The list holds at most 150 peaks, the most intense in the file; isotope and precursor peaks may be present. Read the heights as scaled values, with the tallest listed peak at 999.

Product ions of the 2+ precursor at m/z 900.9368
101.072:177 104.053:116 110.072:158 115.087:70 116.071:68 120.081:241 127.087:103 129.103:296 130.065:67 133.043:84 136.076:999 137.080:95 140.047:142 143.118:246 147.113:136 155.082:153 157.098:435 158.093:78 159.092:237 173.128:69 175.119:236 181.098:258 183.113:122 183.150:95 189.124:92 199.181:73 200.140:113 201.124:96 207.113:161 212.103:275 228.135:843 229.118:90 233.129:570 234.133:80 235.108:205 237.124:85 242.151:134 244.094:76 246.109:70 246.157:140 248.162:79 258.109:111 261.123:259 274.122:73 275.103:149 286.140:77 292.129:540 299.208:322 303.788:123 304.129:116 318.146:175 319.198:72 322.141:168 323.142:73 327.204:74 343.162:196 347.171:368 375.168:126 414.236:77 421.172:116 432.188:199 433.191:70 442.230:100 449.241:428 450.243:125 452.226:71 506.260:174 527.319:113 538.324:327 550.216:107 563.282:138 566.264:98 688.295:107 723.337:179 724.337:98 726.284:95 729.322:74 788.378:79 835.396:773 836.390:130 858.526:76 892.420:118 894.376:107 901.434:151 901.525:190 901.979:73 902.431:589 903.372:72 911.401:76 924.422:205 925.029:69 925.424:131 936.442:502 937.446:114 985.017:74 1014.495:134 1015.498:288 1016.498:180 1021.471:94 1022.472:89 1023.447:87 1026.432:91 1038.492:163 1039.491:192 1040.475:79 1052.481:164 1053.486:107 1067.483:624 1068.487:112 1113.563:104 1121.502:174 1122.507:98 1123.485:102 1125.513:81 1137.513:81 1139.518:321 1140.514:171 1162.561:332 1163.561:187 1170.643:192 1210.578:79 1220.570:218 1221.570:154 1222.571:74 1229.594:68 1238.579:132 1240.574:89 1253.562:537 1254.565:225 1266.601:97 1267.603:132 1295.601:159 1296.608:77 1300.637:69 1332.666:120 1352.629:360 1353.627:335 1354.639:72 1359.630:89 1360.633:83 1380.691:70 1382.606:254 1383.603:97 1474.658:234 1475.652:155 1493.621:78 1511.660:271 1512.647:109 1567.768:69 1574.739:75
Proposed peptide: VGAVDMDVHQSVGGPYGI (firm, 99%)
Chemical formula: C78H121N21O26S
Calculated mass: 1799.8512 Da
Matched intensity: 41%
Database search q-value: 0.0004
Protein match: protein disulfide-isomerase (LOC116298807, A0A6P8I3T1)
Location: 77-94
Labelled peaks: y2 = 189.12; y4 = 449.24; y5 = 506.26; y6 = 563.28; y10 = 1014.50; y11 = 1113.56; y13 = 1359.63; y14 = 1474.66; b2 = 157.10; b3 = 228.14; b4 = 327.20; b5 = 442.23; b7 = 688.30; b9 = 924.42; b10 = 1052.48; b11 = 1139.52; b12 = 1238.58; b13 = 1295.60; b14 = 1352.63; b17(2+) = 835.40; y12-H2O = 1210.58; y14-NH3(2+) = 729.32; b11-H2O = 1121.50; b12-H2O = 1220.57; a2 = 129.10; a3 = 200.14; a4 = 299.21; a5 = 414.24; a13 = 1267.60; precursor-NH3(2+) = 892.42; int. GGP = 212.10; int. AVD = 286.14; int. GPY = 318.15; int. GAVD = 343.16; int. GGPY = 375.17; int. VHQS = 452.23; immonium Q = 101.07; immonium M = 104.05; immonium H = 110.07; immonium Y = 136.08; immonium Y+i = 137.08; y4+i = 450.24; b9+i = 925.42; b10+i = 1053.49; b11-H2O+i = 1122.51; b11+i = 1140.51; b12-H2O+i = 1221.57; b12-H2O+2i = 1222.57; b13+i = 1296.61; b14+i = 1353.63; b14+2i = 1354.64; y13+i = 1360.63; y14+i = 1475.65

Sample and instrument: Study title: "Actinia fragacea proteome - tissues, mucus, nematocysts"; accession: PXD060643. The material is from Actinia fragacea. Experimental condition: extract: SDT buffer protein extract, trypsin digest. The digesting enzyme was trypsin. The spectra come from Q Exactive HF, and fragmentation was by HCD.